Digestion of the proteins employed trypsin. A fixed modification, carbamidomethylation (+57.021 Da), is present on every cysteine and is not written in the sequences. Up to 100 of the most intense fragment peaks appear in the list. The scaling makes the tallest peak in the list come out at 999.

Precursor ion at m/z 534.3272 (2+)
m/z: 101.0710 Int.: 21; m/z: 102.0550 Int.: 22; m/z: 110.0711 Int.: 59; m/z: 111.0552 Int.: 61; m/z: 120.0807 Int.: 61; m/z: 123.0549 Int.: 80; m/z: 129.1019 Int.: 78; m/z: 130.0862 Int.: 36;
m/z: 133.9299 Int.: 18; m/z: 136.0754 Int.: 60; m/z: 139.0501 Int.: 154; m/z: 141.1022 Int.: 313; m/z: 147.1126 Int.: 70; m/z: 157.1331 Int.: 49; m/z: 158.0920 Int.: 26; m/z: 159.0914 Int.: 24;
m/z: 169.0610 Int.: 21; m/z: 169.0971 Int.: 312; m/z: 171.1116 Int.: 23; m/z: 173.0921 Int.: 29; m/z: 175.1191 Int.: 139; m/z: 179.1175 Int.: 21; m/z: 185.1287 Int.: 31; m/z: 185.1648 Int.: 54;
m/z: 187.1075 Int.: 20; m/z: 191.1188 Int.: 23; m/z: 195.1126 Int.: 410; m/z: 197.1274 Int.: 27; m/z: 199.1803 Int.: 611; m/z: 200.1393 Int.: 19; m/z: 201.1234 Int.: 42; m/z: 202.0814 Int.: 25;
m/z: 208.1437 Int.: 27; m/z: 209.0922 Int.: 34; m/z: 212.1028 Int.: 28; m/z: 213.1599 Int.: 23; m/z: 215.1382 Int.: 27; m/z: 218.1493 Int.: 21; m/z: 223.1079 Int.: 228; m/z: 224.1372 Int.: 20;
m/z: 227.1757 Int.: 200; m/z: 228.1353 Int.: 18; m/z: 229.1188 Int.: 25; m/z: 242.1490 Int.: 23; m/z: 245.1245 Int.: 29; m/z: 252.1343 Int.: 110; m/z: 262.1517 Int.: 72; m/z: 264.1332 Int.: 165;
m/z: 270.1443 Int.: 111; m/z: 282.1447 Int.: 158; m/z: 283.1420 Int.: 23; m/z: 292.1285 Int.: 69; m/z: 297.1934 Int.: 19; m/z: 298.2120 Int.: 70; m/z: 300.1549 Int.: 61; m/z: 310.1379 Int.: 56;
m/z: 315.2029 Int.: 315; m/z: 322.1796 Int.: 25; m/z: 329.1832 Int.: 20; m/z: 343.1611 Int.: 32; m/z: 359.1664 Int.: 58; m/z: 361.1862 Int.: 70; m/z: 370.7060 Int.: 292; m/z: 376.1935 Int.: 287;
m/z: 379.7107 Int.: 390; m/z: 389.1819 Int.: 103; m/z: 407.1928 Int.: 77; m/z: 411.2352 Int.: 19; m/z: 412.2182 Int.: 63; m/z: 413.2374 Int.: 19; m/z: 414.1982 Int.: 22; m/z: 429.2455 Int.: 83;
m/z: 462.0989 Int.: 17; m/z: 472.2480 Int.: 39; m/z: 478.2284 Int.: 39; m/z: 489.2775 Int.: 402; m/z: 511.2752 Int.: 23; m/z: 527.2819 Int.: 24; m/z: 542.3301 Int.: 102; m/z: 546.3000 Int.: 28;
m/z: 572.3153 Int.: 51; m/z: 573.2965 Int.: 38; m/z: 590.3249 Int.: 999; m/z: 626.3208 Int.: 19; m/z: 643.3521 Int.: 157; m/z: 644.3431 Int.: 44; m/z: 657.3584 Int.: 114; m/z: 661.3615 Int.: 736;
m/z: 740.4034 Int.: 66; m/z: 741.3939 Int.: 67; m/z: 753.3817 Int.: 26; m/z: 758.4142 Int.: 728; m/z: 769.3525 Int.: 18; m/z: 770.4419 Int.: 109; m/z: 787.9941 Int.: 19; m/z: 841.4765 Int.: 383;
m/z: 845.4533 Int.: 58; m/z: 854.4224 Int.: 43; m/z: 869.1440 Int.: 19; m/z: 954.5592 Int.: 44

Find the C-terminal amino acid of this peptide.
Lysine, written K.

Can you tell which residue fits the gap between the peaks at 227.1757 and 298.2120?
Between the peaks lies a gap of 71.0363, matching alanine (A), for which the residue mass is 71.0371.

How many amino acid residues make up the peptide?
Number of residues: 10.

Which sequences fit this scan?
1. IIAIDINPAK (prob. 99%)

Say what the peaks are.
129.1019 y1-H2O, 130.0862 y1-NH3, 147.1126 y1, 199.1803 a2, 200.1393 y2-H2O, 201.1234 y2-NH3, 218.1493 y2, 227.1757 b2, 283.1420 internal NPA, 297.1934 y3-H2O, 298.2120 b3, 300.1549 internal AID, 315.2029 y3, 329.1832 y6²⁺, 343.1611 internal DIN, 411.2352 y4-H2O, 412.2182 y4-NH3, 413.2374 internal IAID, 429.2455 y4, 542.3301 y5, 657.3584 y6, 770.4419 y7, 841.4765 y8, 954.5592 y9

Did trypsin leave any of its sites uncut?
No missed cleavages.

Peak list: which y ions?
y1, y2, y3, y4, y5, y6, y7, y8 and y9.

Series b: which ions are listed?
b2 and b3.